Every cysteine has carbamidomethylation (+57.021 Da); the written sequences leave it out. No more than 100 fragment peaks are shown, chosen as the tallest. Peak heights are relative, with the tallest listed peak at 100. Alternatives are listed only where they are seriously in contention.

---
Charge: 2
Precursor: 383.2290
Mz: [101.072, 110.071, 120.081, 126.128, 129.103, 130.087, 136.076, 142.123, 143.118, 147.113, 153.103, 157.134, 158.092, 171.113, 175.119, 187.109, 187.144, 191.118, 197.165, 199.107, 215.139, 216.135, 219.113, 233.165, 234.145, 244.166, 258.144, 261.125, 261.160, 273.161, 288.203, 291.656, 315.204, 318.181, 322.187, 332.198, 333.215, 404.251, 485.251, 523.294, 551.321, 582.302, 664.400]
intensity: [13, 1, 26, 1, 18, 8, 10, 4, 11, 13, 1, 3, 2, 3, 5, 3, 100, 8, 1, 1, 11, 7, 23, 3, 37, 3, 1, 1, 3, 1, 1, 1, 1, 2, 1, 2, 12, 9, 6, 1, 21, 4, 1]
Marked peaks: y1 +K = 147.113, y2 +S = 234.145, y3 +V = 333.215, y4 +A = 404.251, y5 +F = 551.321, y6 +L = 664.400, b2 +TL = 215.139, y1-H2O = 129.103, y1-NH3 = 130.087, y2-H2O = 216.135, y3-H2O = 315.204, a2 = 187.144, internal-AV-CO = 143.118, internal-AV = 171.113, internal-VS = 187.109, internal-FA-CO = 191.118, internal-FA = 219.113, internal-LF-CO = 233.165, internal-AVS = 258.144, internal-LF = 261.160, internal-FAV = 318.181, internal-LFA = 332.198, imm(F) = 120.081
Call: TLFAVSK (0.99)
Chemical formula: C36H60N8O10 | Precursor error: +0.3 ppm | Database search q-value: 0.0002 | Source protein: ATP synthase subunit 4, mitochondrial (atp-3, Q7SE71) | Residues: 155-161 | Taxon: Neurospora crassa | Observed mass: 764.443 Da | Order not shown by the fragments: none

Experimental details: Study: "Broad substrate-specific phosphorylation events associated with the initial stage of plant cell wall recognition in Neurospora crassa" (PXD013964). Source organism: Neurospora crassa. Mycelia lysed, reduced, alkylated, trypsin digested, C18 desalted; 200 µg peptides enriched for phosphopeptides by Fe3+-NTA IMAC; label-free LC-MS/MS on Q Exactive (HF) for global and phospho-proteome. Experimental condition: strain: FGSC 2489; genotype: wild type; medium: Vogel's salts, pre-grown on 2% sucrose; treatment: D-galacturonic acid + L-rhamnose; dose: 1 mM each; time: 2 minute. The protein sample was treated with trypsin for digestion.